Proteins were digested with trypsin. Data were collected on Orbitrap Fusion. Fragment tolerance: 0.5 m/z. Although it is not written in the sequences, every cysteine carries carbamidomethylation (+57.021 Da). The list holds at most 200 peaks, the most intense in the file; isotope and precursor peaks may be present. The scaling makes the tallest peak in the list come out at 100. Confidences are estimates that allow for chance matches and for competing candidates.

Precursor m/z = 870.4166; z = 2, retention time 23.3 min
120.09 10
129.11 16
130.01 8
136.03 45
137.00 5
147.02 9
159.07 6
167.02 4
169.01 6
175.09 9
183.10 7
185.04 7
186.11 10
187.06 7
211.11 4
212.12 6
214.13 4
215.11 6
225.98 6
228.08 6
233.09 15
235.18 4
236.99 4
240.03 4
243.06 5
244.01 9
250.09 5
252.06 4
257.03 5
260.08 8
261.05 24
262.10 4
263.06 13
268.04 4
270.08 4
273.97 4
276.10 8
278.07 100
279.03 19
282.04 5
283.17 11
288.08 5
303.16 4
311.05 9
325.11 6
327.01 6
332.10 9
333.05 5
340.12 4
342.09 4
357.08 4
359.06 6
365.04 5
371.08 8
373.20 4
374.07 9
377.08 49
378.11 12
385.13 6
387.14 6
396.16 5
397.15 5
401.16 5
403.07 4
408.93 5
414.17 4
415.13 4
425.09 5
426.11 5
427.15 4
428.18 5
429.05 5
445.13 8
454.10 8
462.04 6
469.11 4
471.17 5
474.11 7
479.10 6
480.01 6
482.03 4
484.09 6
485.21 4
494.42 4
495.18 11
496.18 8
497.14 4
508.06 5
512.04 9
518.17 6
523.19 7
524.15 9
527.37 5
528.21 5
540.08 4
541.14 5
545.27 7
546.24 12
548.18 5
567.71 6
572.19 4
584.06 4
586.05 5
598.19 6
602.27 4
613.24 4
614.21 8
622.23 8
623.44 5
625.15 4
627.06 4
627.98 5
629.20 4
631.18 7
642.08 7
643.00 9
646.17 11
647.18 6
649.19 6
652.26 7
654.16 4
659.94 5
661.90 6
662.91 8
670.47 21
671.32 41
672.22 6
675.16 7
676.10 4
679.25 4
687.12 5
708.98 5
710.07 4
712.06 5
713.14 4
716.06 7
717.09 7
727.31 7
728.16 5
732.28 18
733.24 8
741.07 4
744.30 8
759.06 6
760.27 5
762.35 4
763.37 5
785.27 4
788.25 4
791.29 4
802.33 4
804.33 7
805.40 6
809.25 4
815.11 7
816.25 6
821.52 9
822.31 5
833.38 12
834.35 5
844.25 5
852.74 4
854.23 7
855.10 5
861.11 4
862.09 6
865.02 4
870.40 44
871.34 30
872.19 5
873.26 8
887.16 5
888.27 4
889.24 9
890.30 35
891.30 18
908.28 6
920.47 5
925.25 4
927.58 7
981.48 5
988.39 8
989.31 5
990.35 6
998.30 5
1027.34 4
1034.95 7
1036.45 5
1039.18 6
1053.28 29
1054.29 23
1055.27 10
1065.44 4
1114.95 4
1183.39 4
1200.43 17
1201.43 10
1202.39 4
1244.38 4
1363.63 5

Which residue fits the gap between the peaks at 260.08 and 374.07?
Delta = 113.99; match: asparagine (N) (residue mass 114.04).

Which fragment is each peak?
m/z 147.02: y1
m/z 260.08: y2
m/z 374.07: y3
m/z 445.13: y4
m/z 546.24: y5
m/z 732.28: y7
m/z 833.38: y8
m/z 890.30: y9
m/z 1053.28: y10
m/z 1200.43: y11
m/z 1363.63: y12
m/z 278.07: b2
m/z 377.08: b3
m/z 540.08: b4
m/z 1065.44: b9
m/z 243.06: y2-NH3
m/z 428.18: y4-NH3
m/z 528.21: y5-H2O
m/z 873.26: y9-NH3
m/z 1036.45: y10-NH3
m/z 261.05: b2-NH3
m/z 359.06: b3-H2O
m/z 523.19: b4-NH3
m/z 889.24: b7-H2O
m/z 990.35: b8-H2O
m/z 250.09: a2
m/z 120.09: immonium F
m/z 378.11: b3 M+1
m/z 733.24: y7 M+1
m/z 834.35: y8 M+1
m/z 891.30: y9 M+1
m/z 1054.29: y10 M+1
m/z 1201.43: y11 M+1

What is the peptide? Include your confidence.
YNVYFYGTGETANIK [confident]

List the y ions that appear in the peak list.
y1, y2, y3, y4, y5, y7, y8, y9, y10, y11 and y12.

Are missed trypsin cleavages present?
None present.